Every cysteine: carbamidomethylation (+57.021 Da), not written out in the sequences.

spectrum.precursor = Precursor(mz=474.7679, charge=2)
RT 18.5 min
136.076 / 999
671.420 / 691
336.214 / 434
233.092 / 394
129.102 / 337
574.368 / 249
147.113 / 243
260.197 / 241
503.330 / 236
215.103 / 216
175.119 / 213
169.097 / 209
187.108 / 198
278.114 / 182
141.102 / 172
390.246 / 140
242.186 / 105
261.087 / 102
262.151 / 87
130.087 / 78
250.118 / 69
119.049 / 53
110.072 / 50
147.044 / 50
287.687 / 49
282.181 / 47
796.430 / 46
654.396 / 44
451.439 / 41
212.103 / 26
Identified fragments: 175.12 = y(1); 262.15 = y(2); 390.25 = y(3); 503.33 = y(4); 574.37 = y(5); 287.69 = y(5)²⁺; 671.42 = y(6); 336.21 = y(6)²⁺; 278.11 = b(2); 654.40 = y(6)-NH3; 261.09 = b(2)-NH3; 250.12 = a(2); 141.10 = int(PA-CO); 169.10 = int(PA); 212.10 = int(NP); 242.19 = int(LK); 282.18 = int(PAL); 136.08 = immonium Y
Sequence: YNPALKSR
Match confidence: 99%
Bonds covered: 6 of 7
Observed mass: 947.521 Da
Order taken from the database: Y1-N2

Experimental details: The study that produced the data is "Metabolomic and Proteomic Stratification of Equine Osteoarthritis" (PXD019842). Organism: Equus caballus. Recorded for this sample: material: synovial fluid; extract: native (no depletion). Proteolysis: trypsin. For these measurements the instrument was Q Exactive.